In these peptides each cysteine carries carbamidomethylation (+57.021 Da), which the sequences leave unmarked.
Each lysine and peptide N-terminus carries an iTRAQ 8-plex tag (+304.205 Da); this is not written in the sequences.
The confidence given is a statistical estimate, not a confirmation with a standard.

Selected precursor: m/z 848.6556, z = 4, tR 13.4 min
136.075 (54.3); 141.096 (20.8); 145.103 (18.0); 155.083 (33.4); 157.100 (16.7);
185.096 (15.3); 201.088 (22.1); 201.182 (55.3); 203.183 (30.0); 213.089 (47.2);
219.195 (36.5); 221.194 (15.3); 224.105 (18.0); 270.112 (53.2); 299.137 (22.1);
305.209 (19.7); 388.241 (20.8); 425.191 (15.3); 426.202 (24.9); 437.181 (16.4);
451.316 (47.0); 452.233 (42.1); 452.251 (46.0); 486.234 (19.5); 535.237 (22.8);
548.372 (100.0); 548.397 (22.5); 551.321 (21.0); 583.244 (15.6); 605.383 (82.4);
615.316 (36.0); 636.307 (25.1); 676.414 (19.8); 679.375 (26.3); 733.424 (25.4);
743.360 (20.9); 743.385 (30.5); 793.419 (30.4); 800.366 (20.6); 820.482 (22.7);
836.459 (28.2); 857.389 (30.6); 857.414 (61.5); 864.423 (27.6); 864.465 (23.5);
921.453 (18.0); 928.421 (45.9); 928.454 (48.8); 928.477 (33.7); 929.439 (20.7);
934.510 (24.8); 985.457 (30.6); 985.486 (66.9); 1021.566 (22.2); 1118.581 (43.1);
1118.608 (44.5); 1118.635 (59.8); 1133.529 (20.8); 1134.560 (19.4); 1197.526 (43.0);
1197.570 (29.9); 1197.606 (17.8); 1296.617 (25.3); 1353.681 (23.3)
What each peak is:
451.32  y1 +K
548.37  y2 +P
605.38  y3 +G
820.48  y6 +SGA
934.51  y8 +GG
1021.57  y9 +S
1118.61  y10 +P
452.25  b1 +M(+15.99)
615.32  b2 +Y
743.36  b3 +Q
857.41  b5 +GG
928.45  b6 +A
985.46  b7 +G
1197.57  b9 +PD
1296.62  b10 +V
679.38  b3-CH4SO
299.14  internal PSGG
136.08  Imm-Y
305.21  whole tag
Top hit: M(+15.99)YQGGAGPDVGGAGAAEDDYAPSGGSGAGPK - 99%
Modified residues: oxidation on M1; Error: +1.4 ppm; Matched intensity: 37%; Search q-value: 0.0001; Source protein: Heat shock cognate 70 kDa protein (Ahy_B06g081994, A0A444YMG7); Residues: 569-599; Precursor neutral mass: 3390.593 Da

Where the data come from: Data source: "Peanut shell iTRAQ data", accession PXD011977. Sample source (organism): Arachis hypogaea. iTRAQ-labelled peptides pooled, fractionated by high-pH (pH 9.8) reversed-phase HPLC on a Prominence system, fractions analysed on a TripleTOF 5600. Conditions of this sample: run type: fraction series; material: shell; extract: high-pH reversed-phase peptide fraction; itraq channels: mixed treatment conditions. The peptides come from proteins digested with trypsin. Mass spectrometer used: TripleTOF 5600.